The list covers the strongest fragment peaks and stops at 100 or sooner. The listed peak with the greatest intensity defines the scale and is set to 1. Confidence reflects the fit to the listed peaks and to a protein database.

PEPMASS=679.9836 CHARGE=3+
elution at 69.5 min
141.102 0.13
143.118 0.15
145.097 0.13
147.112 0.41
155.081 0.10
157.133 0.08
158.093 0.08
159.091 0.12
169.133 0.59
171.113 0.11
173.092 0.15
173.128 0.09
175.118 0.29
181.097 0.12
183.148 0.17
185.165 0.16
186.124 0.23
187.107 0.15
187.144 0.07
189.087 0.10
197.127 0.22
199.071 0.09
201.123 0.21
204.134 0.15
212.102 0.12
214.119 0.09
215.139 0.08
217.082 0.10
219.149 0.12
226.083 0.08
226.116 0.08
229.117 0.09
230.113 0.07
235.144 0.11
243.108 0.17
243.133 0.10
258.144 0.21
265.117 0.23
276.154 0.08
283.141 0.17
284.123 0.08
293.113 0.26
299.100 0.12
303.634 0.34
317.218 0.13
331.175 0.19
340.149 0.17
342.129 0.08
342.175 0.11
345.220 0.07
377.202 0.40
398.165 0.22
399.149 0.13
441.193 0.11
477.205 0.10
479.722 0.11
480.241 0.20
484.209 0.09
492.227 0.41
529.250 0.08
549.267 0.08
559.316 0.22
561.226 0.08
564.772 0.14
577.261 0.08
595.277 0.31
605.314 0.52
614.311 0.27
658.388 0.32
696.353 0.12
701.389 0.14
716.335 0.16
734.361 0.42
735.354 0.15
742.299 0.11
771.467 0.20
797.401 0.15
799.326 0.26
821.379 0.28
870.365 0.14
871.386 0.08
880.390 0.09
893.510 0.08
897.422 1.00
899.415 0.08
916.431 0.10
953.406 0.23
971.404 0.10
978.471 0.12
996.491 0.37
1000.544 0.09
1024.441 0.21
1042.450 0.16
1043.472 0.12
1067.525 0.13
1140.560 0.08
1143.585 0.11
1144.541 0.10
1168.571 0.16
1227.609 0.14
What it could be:
#1 PVGPEDM(ox)GATAVYELDTEK [99%]
Intensity explained: 55% | Bonds covered: 15 of 18 | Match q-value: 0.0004 | Protein match: E3 ubiquitin-protein ligase RNF113A (RNF113A, O15541) | Organism: Homo sapiens | Observed mass: 2036.929 Da | Order not fixed by the main ion series: P1-V2, G3-E5
Explained peaks: 143.118 [internal AV-CO], 145.097 [internal AT-CO], 147.112 [y1], 155.081 [internal GP], 169.133 [a2], 171.113 [internal AV], 173.092 [internal AT], 189.087 [internal DT-CO], 197.127 [b2], 199.071 [internal DT-H2O], 201.123 [internal LD-CO], 212.102 [internal GAT-H2O], 215.139 [internal EL-CO], 217.082 [internal DT], 229.117 [internal LD], 230.113 [internal GAT], 243.133 [internal EL], 258.144 [y2-H2O], 265.117 [internal YE-CO], 276.154 [y2], 284.123 [internal GPE], 293.113 [internal YE], 342.129 [internal PED], 377.202 [y3], 399.149 [internal GPED], 480.241 [b5], 492.227 [y4], 577.261 [b6-H2O], 595.277 [b6], 605.314 [y5], 716.335 [y6-H2O], 734.361 [y6], 742.299 [b7], 799.326 [b8], 870.365 [b9], 880.390 [y7-NH3], 897.422 [y7], 953.406 [b10-H2O], 971.404 [b10], 978.471 [y8-H2O], 996.491 [y8], 1024.441 [b11-H2O], 1042.450 [b11], 1067.525 [y9], 1168.571 [y10]

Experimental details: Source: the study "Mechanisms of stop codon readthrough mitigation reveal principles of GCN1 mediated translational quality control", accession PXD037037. The study's record names Caenorhabditis elegans and Homo sapiens. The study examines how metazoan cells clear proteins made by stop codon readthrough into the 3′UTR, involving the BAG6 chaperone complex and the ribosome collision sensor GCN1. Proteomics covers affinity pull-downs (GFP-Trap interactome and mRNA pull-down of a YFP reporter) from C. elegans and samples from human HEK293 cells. Digested with trypsin. MS2 spectra: HCD, acquired on Q Exactive HF.